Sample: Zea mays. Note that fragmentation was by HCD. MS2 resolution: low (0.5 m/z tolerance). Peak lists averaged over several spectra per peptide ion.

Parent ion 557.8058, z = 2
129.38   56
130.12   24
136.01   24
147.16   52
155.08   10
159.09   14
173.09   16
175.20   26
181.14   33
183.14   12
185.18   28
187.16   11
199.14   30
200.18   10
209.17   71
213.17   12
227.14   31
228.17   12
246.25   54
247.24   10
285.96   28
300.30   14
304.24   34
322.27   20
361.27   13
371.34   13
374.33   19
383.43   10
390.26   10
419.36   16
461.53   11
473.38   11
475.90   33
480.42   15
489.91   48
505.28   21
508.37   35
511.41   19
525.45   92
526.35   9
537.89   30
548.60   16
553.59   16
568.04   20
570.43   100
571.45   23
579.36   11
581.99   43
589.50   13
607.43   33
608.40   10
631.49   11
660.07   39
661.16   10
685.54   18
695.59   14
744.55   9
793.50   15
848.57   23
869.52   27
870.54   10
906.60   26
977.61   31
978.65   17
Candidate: HALWVFDVK
Estimated confidence: confident, 99%
Mods: none; Chemical formula: C55H79N13O12; Explained intensity: 31%; Stretches of unproven order: none
Fragment annotation: 147.16 -> y1 | 246.25 -> y2 | 361.27 -> y3 | 508.37 -> y4 | 607.43 -> y5 | 793.50 -> y6 | 906.60 -> y7 | 977.61 -> y8 | 209.17 -> b2 | 322.27 -> b3 | 869.52 -> b7 | 130.12 -> y1-NH3 | 181.14 -> a2 | 159.09 -> Imm-W | 608.40 -> y5+i | 870.54 -> b7+i | 978.65 -> y8+i